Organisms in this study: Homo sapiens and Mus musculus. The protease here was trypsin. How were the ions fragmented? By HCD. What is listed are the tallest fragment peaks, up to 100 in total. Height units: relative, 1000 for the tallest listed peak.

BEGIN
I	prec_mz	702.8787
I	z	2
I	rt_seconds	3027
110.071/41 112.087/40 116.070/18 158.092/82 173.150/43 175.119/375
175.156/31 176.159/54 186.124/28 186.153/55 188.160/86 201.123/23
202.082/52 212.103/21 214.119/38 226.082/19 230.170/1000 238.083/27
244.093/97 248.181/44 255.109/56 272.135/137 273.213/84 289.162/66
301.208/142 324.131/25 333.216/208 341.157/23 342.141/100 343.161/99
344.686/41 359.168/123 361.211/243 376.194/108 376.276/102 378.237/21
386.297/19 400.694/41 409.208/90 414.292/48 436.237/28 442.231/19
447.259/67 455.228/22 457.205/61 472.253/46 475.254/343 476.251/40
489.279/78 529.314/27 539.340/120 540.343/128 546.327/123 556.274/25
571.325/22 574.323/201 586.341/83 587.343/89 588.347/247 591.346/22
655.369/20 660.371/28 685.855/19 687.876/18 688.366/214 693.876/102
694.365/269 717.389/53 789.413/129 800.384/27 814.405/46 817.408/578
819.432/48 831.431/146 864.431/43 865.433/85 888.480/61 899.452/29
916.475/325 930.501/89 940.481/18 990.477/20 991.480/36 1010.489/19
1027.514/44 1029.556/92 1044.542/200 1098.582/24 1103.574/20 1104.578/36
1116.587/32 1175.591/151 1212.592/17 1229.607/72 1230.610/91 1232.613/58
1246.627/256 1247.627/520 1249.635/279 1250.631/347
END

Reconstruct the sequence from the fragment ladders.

The precursor appears at m/z 702.8787 with charge 2+; its neutral mass is 1403.743 Da.

y series, C-terminal residue first, counted from water plus a proton (19.018):
y1 175.119: +156.101 = R
y2 289.162: +114.043 = N
y3 376.194: +87.032 = S
y4 489.279: +113.085 = L/I
y5 588.347: +99.068 = V
y6 717.389: +129.042 = E
y7 831.431: +114.042 = N
y8 930.501: +99.070 = V
y9 1044.542: +114.041 = N
Final y -> MH+: 360.21 = M with the terminal +229.16

b ions, from the N-terminus, starting at a proton (1.007):
b1 361.211: +360.204 = M with the terminal +229.16
b2 475.254: +114.043 = N
b3 574.323: +99.069 = V
b4 688.366: +114.043 = N
b5 817.408: +129.042 = E
b6 916.475: +99.067 = V
b7 1029.556: +113.081 = L/I
b8 1116.587: +87.031 = S
MH+ - H2O - last b ion: 270.15 = perhaps N + R (order unknown)

Matched peptide: (tmt)-MNVNEVISNR. Calculated mass: 1403.739 Da. These steps cannot tell L from I.

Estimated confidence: 0.99
Labelled peaks:
112.087	R-NH3 immonium
158.092	y1-NH3
175.119	y1
186.124	int(NV-CO)
201.123	int(IS)
202.082	int(SN)
214.119	int(NV)
226.082	int(NE-H2O)
230.170	cleaved tag
244.093	int(NE)
272.135	y2-NH3
289.162	y2
333.216	a1
343.161	int(VNE)
359.168	y3-NH3
361.211	b1
376.194	y3
442.231	int(VNEV)
447.259	a2
457.205	int(NVNE)
472.253	y4-NH3
475.254	b2
489.279	y4
546.327	a3
571.325	y5-NH3
574.323	b3
588.347	y5
660.371	a4
688.366	b4
693.876	parent-H2O 2+
694.365	parent-NH3 2+
717.389	y6
789.413	a5
800.384	b5-NH3
814.405	y7-NH3
817.408	b5
831.431	y7
888.480	a6
899.452	b6-NH3
916.475	b6
930.501	y8
1027.514	y9-NH3
1029.556	b7
1044.542	y9
1098.582	b8-H2O
1116.587	b8